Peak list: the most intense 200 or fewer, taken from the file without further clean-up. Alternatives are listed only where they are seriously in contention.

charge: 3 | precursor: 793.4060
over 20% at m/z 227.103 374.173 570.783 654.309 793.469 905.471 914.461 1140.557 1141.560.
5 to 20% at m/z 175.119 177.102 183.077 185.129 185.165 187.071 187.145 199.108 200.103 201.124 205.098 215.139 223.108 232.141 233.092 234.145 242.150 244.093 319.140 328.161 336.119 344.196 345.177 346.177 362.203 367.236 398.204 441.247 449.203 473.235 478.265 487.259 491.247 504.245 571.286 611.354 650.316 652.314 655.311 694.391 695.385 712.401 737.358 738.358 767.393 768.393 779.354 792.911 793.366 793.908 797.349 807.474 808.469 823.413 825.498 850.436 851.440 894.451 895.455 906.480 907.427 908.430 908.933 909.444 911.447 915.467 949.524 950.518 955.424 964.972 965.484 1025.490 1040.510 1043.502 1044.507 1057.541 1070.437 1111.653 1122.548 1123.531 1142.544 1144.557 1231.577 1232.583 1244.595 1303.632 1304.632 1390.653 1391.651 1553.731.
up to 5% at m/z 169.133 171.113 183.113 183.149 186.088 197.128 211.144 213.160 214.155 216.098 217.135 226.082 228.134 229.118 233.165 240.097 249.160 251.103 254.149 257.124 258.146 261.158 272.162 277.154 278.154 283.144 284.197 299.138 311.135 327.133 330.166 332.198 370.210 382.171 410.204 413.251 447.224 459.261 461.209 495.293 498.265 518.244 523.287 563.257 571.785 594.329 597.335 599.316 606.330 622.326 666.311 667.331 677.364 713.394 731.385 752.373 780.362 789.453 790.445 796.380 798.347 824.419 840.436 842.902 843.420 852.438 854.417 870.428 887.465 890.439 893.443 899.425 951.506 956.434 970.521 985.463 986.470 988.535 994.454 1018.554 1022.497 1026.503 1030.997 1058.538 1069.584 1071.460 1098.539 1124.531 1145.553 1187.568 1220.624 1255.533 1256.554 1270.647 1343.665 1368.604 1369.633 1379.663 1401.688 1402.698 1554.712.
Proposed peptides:
#1 AQQLGLTIYSYPEFLYEQSK	99%
Mods: none; Theoretical neutral mass: 2377.1842 Da; Precursor mass error: +5.0 ppm; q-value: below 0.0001; Observed mass: 2377.196 Da; Residues the ladder does not order: A1-Q2, S19-K20
Peak annotations:
* 234.145 = y2
* 362.203 = y3
* 491.247 = y4
* 654.309 = y5
* 767.393 = y6
* 914.461 = y7
* 1043.502 = y8
* 1140.557 = y9
* 570.783 = y9 2+
* 1303.632 = y10
* 652.314 = y10 2+
* 1390.653 = y11
* 1553.731 = y12
* 200.103 = b2
* 328.161 = b3
* 441.247 = b4
* 498.265 = b5
* 611.354 = b6
* 712.401 = b7
* 988.535 = b9
* 344.196 = y3-H2O
* 345.177 = y3-NH3
* 473.235 = y4-H2O
* 1025.490 = y8-H2O
* 1122.548 = y9-H2O
* 1123.531 = y9-NH3
* 183.077 = b2-NH3
* 311.135 = b3-NH3
* 594.329 = b6-NH3
* 694.391 = b7-H2O
* 807.474 = b8-H2O
* 1220.624 = b11-H2O
* 413.251 = a4
* 171.113 = LG internal
* 187.145 = LT-CO internal
* 197.128 = LT-H2O internal
* 199.108 = PE-CO internal
* 214.155 = QL-CO internal
* 215.139 = LT internal
* 216.098 = QS internal
* 223.108 = YS-CO internal
* 227.103 = PE internal
* 233.092 = YS-H2O internal
* 233.165 = FL-CO internal
* 242.150 = QL internal
* 249.160 = IY-CO internal
* 251.103 = YS internal
* 254.149 = GLT-H2O internal
* 257.124 = QQ internal
* 261.158 = FL internal
* 272.162 = GLT internal
* 277.154 = IY internal
* 284.197 = LGL internal
* 370.210 = QQL internal
* 374.173 = PEF internal
* 487.259 = PEFL internal
* 650.316 = PEFLY internal
* 571.286 = y9 2+ M+1
* 571.785 = y9 2+ M+2
* 655.311 = y5 M+1
* 768.393 = y6 M+1
* 915.467 = y7 M+1
* 1026.503 = y8-H2O M+1
* 1044.507 = y8 M+1
* 1124.531 = y9-NH3 M+1
* 1141.560 = y9 M+1
* 1304.632 = y10 M+1
* 1391.651 = y11 M+1

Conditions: Organism(s): Maribacter sp. MAR_2009_72. The sample: strain: MAR_2009_72 (DSM 29384); material: cells; medium: HaHa_100V with 0.3 g/L casamino acids; treatment: galactose; dose: 2 g/L; time: harvest at OD600 0.25. Enzyme used for proteolysis: trypsin. Note that the data were acquired on Q Exactive HF with HCD fragmentation.